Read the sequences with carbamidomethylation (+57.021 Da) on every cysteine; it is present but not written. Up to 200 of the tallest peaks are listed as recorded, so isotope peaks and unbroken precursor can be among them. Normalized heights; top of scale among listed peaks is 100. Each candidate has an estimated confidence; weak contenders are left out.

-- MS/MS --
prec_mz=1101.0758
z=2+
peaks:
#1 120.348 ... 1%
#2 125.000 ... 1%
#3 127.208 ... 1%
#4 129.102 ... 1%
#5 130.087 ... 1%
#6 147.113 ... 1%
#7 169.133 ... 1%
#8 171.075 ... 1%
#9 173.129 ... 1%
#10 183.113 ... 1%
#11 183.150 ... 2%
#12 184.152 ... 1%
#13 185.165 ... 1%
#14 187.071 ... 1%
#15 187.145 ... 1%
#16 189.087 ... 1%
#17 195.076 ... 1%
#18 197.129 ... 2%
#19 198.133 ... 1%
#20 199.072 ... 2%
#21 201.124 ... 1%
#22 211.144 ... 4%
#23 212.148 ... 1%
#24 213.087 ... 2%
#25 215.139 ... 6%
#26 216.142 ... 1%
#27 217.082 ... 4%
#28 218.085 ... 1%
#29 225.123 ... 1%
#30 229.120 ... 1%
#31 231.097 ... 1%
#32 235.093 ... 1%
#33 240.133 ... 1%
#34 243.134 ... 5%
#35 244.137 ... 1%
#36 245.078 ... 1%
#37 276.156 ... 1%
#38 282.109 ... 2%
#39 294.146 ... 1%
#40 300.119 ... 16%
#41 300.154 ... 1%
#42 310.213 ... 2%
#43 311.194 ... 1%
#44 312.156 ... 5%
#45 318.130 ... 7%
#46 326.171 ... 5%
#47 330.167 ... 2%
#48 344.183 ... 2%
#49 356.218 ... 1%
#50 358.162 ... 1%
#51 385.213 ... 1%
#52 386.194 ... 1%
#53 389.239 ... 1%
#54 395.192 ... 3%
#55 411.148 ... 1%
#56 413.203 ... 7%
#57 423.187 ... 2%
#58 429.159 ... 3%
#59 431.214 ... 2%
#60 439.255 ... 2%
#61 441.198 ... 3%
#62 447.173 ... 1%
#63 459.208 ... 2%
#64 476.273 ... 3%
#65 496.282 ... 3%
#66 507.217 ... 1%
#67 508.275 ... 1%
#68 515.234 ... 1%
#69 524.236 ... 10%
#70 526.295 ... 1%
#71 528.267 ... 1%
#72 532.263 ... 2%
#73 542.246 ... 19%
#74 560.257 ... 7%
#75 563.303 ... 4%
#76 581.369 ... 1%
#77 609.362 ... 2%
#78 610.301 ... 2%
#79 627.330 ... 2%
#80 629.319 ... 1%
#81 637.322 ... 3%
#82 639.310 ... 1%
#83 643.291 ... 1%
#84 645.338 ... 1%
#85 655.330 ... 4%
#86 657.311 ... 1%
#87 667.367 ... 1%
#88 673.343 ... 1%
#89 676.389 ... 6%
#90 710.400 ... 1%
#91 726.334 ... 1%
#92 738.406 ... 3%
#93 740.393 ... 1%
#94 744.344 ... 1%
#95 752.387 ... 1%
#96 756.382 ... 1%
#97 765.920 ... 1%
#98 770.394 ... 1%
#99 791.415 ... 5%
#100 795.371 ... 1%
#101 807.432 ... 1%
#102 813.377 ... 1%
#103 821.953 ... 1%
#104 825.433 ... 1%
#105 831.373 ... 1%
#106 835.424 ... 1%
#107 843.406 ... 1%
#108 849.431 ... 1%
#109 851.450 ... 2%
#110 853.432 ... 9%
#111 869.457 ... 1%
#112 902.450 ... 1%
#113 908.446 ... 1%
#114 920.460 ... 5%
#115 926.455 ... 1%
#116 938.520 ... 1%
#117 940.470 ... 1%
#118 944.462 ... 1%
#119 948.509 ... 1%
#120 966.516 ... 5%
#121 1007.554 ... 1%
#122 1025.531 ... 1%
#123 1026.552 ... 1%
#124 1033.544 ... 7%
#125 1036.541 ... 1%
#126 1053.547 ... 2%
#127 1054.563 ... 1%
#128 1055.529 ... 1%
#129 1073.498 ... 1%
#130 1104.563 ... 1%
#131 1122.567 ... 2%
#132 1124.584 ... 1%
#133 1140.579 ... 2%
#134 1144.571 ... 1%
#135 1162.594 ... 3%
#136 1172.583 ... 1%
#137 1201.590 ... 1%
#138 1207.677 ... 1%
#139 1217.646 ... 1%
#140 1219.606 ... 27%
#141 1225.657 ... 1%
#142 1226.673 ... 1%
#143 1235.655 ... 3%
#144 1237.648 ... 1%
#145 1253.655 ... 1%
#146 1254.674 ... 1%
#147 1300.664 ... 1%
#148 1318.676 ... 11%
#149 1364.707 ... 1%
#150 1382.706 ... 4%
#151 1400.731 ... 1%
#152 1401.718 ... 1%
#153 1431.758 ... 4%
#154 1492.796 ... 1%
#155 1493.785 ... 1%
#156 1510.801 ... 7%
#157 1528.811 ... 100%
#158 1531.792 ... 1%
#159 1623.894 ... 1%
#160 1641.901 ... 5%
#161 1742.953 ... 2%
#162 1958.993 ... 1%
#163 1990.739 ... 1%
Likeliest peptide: EISETIPLVGELEDLSSLEK
ID confidence: almost certain, 99%
Not ruled out: nothing close
Precursor mass error: +0.4 ppm
Bonds covered: 18 of 19
Species: Trichoplusia ni
Order taken from the database: E1-I2
Fragment matches: y14 at 1528.811, y11 at 1219.606, b5-H2O at 542.246, int SET-H2O at 300.119, y12 at 1318.676, int SET at 318.130, b5 at 560.257, y9 at 1033.544, y14-H2O at 1510.801, y6 at 676.389, a2 at 215.139, b2 at 243.134, y7 at 791.415, y8 at 920.460, int ETI-H2O at 326.171, y15 at 1641.901, b3-H2O at 312.156, y5 at 563.303, b6-H2O at 655.330, int SE at 217.082, int IP at 211.144, y13 at 1431.758, b4-H2O at 441.198, y10 at 1162.594, y4 at 476.273, a4 at 431.214, b3 at 330.167, b4 at 459.208, y16 at 1742.953, int IP-CO at 183.150, int ETI at 344.183, int ET-H2O at 213.087, int PLV at 310.213, int SE-H2O at 199.072, y11++ at 610.301, int PLVGEL at 609.362, a5 at 532.263, b6 at 673.343, y11-H2O at 1201.590, y2 at 276.156, b2-H2O at 225.123, int IS at 201.124, int ET at 231.097, int GEL at 300.154, int LED at 358.162, y8-H2O at 902.450, int SE-CO at 189.087, y3 at 389.239, b7-H2O at 752.387, b2 13C at 244.137, a2 13C at 216.142, y10-H2O at 1144.571, y1 at 147.113, int SE 13C at 218.085, y12-H2O at 1300.664, int IS-H2O at 183.113, b7 at 770.394, y15-H2O at 1623.894, int GE at 187.071, int IP 13C at 212.148, y1-H2O at 129.102, int IP-CO 13C at 184.152, int DL at 229.120, int IS-CO at 173.129, y1-NH3 at 130.087, int ED at 245.078

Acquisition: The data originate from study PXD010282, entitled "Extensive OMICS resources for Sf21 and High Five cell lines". Species listed for the study: Spodoptera frugiperda and Trichoplusia ni. Experimental condition: strain: High Five; material: cells; extract: tryptic peptides, high pH reversed-phase prefractionated; method: MaxQuant Andromeda peak list, HCD FTMS. The enzyme used for digestion was trypsin. Multiply charged fragments may be listed at their singly charged m/z, since the data were charge-deconvoluted.